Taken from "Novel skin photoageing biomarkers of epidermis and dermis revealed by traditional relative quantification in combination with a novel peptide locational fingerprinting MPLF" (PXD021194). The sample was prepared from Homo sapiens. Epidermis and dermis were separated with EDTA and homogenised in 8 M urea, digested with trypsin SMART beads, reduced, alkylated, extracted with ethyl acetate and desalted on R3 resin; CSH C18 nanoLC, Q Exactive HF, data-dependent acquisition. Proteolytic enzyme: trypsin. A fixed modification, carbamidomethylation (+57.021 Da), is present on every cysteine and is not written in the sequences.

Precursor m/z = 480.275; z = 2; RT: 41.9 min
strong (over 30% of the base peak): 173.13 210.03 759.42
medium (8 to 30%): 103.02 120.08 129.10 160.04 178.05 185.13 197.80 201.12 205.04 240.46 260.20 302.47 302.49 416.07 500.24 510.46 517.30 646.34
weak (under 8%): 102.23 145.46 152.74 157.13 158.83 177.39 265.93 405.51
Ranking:
#1 ISLEEQLK | 0.99
Modifications: none; Elemental formula: C42H74N10O15; Share of listed intensity explained: 52%; Bond coverage: 4 of 7; Organism: Homo sapiens
Labelled peaks: 129.10 = y(1)-H2O; 173.13 = a(2); 201.12 = b(2); 260.20 = y(2); 500.24 = internal-LEEQ; 517.30 = y(4); 646.34 = y(5); 759.42 = y(6)